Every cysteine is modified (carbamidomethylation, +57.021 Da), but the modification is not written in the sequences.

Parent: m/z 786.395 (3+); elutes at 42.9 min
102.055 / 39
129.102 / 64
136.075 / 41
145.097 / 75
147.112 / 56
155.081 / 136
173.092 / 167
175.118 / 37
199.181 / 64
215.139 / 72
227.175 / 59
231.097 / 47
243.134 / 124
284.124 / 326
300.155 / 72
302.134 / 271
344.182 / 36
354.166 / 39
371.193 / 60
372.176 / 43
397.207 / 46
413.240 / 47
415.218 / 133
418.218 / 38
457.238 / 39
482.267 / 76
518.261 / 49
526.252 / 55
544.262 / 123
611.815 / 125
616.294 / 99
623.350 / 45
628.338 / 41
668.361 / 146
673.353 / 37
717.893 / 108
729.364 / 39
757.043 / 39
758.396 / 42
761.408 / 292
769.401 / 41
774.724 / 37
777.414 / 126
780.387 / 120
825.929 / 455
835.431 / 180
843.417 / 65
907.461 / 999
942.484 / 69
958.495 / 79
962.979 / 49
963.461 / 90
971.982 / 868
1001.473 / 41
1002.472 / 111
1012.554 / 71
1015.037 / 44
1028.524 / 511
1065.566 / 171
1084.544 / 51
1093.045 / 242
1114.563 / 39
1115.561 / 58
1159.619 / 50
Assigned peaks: y1 +R at 175.118; y5 at 623.350; y7 +PD at 835.431; y7++ at 418.218; y8++ +K at 482.267; y10++ +CV at 611.815; y11++ +L at 668.361; y12++ +V at 717.893; y13++ +S at 761.408; y14++ +E at 825.929; y15++ +Y at 907.461; y16++ +E at 971.982; y17++ +L at 1028.524; y18++ +E at 1093.045; b2 +AT at 173.092; b3 +E at 302.134; b4 +L at 415.218; b5 +E at 544.262; y16-H2O++ at 962.979; y16-NH3++ at 963.461; b2-H2O at 155.081; b3-H2O at 284.124; b4-H2O at 397.207; b5-H2O at 526.252; a2 at 145.097; prec-H2O+++ at 780.387; int(EL-CO) at 215.139; int(TE) at 231.097; int(EL) at 243.134; int(TEL) at 344.182; int(ELE-H2O) at 354.166; int(ELE) at 372.176; imm E at 102.055; imm Y at 136.075
Interpretation: ATELEYESVLCVKPDVSVYR
Estimated confidence: 0.99
Close rivals: none found
PTMs: only the fixed ones | Calculated mass: 2356.1621 Da | Explained intensity: 77% | Backbone bonds with an ion: 13 of 19 | Measured neutral mass: 2356.163 Da | Residues the ladder does not order: A1-T2, C11-V12, P14-D15, V16-Y19

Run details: The sample: run type: standard. Fragmentation type: HCD. Origin: chemical peptide synthesis.